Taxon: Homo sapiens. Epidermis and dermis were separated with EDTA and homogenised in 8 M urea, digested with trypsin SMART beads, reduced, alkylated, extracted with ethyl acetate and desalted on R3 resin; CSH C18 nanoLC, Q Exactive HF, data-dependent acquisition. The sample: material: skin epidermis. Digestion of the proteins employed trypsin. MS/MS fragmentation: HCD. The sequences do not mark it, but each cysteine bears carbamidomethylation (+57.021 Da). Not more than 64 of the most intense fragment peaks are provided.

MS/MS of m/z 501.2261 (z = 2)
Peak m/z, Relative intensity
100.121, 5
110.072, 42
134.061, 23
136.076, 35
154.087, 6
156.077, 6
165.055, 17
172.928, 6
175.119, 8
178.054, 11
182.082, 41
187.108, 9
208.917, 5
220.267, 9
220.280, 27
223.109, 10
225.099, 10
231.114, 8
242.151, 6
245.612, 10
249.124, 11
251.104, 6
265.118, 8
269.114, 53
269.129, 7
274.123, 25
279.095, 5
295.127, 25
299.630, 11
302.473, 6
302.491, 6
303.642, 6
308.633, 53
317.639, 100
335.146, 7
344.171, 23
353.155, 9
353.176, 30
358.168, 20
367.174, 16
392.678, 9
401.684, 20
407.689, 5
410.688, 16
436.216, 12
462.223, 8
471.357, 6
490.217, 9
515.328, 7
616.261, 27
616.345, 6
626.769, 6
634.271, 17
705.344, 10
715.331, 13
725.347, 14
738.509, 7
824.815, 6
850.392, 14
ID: HSQHGSVSY
How sure: secure, 99%
Share of listed intensity explained: 59%
Cleavages seen: 7 of 8
Protein match: Filaggrin (FLG, P20930)
Location: 3993-4001
Protein's organism: Homo sapiens
Neutral mass: 1000.438 Da
Peaks accounted for:
y1: 182.082
y2: 269.114
b2: 225.099
b3: 353.155
b4: 490.217
b4^2: 245.612
b5^2: 274.123
b6: 634.271
b6^2: 317.639
b7^2: 367.174
b8^2: 410.688
y2-H2O: 251.104
b3-H2O: 335.146
b5-H2O^2: 265.118
b6-H2O: 616.261
b6-H2O^2: 308.633
b7-H2O: 715.331
b7-H2O^2: 358.168
b8-H2O^2: 401.684
a4: 462.223
int(SV): 187.108
immonium H: 110.072
immonium Y: 136.076